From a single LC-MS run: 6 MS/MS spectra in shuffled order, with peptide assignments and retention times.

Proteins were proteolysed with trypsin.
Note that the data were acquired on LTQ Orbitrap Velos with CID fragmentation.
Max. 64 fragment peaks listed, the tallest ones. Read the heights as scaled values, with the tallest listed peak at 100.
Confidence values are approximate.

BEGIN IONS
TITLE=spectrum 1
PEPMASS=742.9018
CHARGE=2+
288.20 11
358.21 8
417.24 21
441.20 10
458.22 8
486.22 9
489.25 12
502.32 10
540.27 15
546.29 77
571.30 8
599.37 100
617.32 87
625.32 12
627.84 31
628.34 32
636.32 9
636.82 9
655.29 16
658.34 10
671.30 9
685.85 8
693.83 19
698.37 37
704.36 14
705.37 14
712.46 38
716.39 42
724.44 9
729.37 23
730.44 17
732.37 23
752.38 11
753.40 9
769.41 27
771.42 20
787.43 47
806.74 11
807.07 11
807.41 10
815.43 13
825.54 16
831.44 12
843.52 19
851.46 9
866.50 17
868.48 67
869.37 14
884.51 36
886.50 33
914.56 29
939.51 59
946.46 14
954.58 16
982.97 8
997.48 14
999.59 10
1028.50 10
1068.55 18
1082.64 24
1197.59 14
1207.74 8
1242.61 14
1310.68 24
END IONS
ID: NLEEIVAVAEEIR (confidence 99%)
Labelled peaks:
288.20 y2
417.24 y3
546.29 y4
617.32 y5
716.39 y6
787.43 y7
886.50 y8
486.22 b4
698.37 b6
769.41 b7
868.48 b8
939.51 b9
1068.55 b10
1197.59 b11
1310.68 b12
752.38 b7-NH3
458.22 a4
RT: 97.5 min

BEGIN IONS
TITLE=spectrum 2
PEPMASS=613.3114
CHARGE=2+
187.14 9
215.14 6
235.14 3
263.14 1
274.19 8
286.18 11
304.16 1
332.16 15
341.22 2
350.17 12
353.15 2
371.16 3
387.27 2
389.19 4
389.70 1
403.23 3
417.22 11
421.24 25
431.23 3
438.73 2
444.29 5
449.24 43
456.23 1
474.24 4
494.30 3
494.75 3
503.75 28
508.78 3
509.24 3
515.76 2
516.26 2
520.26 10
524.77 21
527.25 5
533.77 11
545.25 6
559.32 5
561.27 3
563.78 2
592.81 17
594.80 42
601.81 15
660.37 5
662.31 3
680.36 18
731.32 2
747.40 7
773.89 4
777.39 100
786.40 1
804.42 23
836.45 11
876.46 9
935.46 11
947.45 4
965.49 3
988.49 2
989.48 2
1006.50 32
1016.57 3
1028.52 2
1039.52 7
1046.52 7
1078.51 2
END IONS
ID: VSYVPNYEVR (confidence 99%)
Labelled peaks:
274.19 y2
403.23 y3
777.39 y6
876.46 y7
438.73 y7^2+
1039.52 y8
520.26 y8^2+
563.78 y9^2+
350.17 b3
449.24 b4
332.16 b3-H2O
431.23 b4-H2O
421.24 a4
RT: 55.0 min

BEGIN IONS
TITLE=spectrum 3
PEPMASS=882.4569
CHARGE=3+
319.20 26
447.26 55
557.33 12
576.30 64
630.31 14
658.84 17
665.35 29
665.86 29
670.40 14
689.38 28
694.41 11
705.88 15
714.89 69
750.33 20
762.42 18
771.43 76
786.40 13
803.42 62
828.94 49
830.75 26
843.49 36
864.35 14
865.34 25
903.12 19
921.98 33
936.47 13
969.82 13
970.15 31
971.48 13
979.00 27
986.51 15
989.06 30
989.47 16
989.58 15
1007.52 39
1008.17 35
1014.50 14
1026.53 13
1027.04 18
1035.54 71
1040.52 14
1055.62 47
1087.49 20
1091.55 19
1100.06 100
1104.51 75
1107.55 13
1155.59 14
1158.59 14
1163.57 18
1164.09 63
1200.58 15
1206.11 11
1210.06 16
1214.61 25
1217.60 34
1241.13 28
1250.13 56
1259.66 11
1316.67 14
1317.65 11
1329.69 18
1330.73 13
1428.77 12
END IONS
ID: KSVLELGGSDPFVVLDDANLEQTAK (confidence 99%)
Labelled peaks:
319.20 y3
447.26 y4
576.30 y5
689.38 y6
803.42 y7
1104.51 y10
1217.60 y11
1316.67 y12
658.84 y12^2+
557.33 b5
986.51 b10
1329.69 b13
665.35 b13^2+
1428.77 b14
714.89 b14^2+
771.43 b15^2+
828.94 b16^2+
921.98 b18^2+
979.00 b19^2+
1035.54 b20^2+
1100.06 b21^2+
1164.09 b22^2+
1214.61 b23^2+
1250.13 b24^2+
786.40 y7-NH3
971.48 y9-H2O
1087.49 y10-NH3
1200.58 y11-NH3
705.88 b14-H2O^2+
762.42 b15-H2O^2+
1026.53 b20-H2O^2+
1091.55 b21-NH3^2+
1155.59 b22-NH3^2+
1241.13 b24-H2O^2+
665.86 b13^2+ isotope
1027.04 b20-H2O^2+ isotope
RT: 89.4 min

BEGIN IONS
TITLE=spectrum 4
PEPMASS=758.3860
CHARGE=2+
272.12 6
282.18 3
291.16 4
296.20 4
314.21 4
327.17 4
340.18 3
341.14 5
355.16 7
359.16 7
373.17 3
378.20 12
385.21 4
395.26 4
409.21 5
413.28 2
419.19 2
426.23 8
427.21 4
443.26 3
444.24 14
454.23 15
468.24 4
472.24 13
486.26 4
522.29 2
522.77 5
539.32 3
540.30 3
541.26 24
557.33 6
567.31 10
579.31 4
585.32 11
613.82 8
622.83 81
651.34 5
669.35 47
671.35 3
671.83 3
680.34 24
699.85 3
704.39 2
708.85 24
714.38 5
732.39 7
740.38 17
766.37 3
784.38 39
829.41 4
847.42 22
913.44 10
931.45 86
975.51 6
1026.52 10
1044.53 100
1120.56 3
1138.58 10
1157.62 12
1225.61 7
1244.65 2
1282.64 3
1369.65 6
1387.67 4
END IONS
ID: VGDSILFDKYSGSK (confidence 99%)
Labelled peaks:
291.16 y3
378.20 y4
541.26 y5
669.35 y6
784.38 y7
931.45 y8
1044.53 y9
522.77 y9^2+
1157.62 y10
579.31 y10^2+
1244.65 y11
622.83 y11^2+
680.34 y12^2+
708.85 y13^2+
272.12 b3
359.16 b4
472.24 b5
585.32 b6
732.39 b7
847.42 b8
975.51 b9
1138.58 b10
1225.61 b11
1282.64 b12
1369.65 b13
651.34 y6-H2O
766.37 y7-H2O
913.44 y8-H2O
1026.52 y9-H2O
613.82 y11-H2O^2+
671.83 y12-NH3^2+
699.85 y13-H2O^2+
341.14 b4-H2O
454.23 b5-H2O
567.31 b6-H2O
714.38 b7-H2O
829.41 b8-H2O
1120.56 b10-H2O
444.24 a5
557.33 a6
704.39 a7
296.20 internal SIL-H2O
314.21 internal SIL
373.17 internal GDSI
RT: 59.0 min

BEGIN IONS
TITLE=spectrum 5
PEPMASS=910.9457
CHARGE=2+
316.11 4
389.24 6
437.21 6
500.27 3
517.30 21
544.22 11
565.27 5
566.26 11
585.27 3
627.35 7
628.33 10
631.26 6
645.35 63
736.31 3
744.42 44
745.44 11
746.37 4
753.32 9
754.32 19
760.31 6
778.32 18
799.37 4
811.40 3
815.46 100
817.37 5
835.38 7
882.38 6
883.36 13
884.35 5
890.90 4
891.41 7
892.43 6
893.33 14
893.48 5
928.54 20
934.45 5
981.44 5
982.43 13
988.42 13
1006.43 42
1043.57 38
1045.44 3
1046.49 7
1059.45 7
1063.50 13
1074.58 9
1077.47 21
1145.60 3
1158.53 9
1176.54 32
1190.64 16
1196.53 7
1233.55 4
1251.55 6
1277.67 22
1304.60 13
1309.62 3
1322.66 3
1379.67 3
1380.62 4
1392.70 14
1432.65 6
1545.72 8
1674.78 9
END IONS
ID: AEDLDSFDIAVQQLEK (confidence 99%)
Labelled peaks:
389.24 y3
517.30 y4
645.35 y5
744.42 y6
815.46 y7
928.54 y8
1043.57 y9
1190.64 y10
1277.67 y11
1392.70 y12
316.11 b3
544.22 b5
631.26 b6
778.32 b7
1006.43 b9
1077.47 b10
1176.54 b11
1304.60 b12
1432.65 b13
1674.78 b15
500.27 y4-NH3
627.35 y5-H2O
628.33 y5-NH3
760.31 b7-H2O
988.42 b9-H2O
1158.53 b11-H2O
RT: 86.4 min

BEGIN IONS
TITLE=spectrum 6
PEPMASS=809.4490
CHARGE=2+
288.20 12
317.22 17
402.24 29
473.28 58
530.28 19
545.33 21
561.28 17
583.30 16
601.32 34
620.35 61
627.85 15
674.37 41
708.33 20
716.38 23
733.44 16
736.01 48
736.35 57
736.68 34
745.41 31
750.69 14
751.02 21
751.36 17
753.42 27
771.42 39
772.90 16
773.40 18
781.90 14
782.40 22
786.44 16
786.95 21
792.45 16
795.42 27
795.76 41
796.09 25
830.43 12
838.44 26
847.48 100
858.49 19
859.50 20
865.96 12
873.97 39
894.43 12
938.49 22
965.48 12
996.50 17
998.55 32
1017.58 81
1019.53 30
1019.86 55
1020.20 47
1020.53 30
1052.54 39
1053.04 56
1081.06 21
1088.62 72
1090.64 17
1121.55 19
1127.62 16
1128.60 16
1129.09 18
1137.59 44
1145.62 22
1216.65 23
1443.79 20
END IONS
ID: LSDTLAGINLFANIR (confidence 99%)
Labelled peaks:
288.20 y2
402.24 y3
473.28 y4
620.35 y5
733.44 y6
847.48 y7
1017.58 y9
1088.62 y10
530.28 b5
601.32 b6
771.42 b8
998.55 b10
1145.62 b11
1216.65 b12
1443.79 b14
583.30 b6-H2O
753.42 b8-H2O
1127.62 b11-H2O
1128.60 b11-NH3
RT: 110.8 min